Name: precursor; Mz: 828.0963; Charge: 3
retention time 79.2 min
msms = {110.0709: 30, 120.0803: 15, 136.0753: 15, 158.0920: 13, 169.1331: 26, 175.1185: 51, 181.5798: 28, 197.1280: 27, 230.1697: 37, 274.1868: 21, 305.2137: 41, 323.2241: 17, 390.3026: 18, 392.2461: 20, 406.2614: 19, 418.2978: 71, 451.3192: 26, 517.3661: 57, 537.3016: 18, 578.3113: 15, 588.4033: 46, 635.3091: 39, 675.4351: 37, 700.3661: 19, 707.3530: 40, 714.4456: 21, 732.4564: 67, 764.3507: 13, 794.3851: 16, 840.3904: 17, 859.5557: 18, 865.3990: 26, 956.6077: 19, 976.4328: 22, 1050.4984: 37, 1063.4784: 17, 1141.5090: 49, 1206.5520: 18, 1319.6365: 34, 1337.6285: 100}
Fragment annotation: 175.1185 [y1 +R]; 635.3091 [y7]; 764.3507 [y8 +E]; 865.3990 [y9 +T]; 1141.5090 [y11 +FE]; 1337.6285 [y13 +PV]; 418.2978 [b1 +[TMTpro]-L]; 517.3661 [b2 +V]; 588.4033 [b3 +A]; 675.4351 [b4 +S]; 732.4564 [b5 +G]; 158.0920 [y1-NH3]; 976.4328 [y10-H2O]; 714.4456 [b5-H2O]; 390.3026 [a1]; 169.1331 [int. PV-CO]; 197.1280 [int. PV]; 120.0803 [imm F]; 305.2137 [intact tag]
Ranking:
* [TMTpro]-LVASGPSQTPVFETEGSAGTSR: near certain
Modifications: a TMTpro tag on the N-terminus
Monoisotopic mass: 2481.2672 Da
Precursor error: -0.0 ppm
Share of listed intensity explained: 61%
Bonds covered: 11 of 21
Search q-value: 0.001
Protein: CST complex subunit CTC1 (Ctc1, Q5SUQ9)
Position in protein: 814-835
Stretches of unproven order: P6-T9, P10-V11, F12-E13, G16-S21
Further peaks fit a co-eluting peptide: [TMTpro]-SADESGQALLAASHYASDEVR [z=3] - 274.1868 [y2]; 578.3113 [b3]; 707.3530 [b4]; 794.3851 [b5]; 1050.4984 [b8]; 1063.4784 [y9]

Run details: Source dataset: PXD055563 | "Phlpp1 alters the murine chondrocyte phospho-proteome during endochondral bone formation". Species: Mus musculus. Recorded for this sample: material: chondrocytes; extract: total protein (unenriched); fraction: 03. Proteolytic enzyme: trypsin. Analysis was carried out on Orbitrap Fusion Lumos.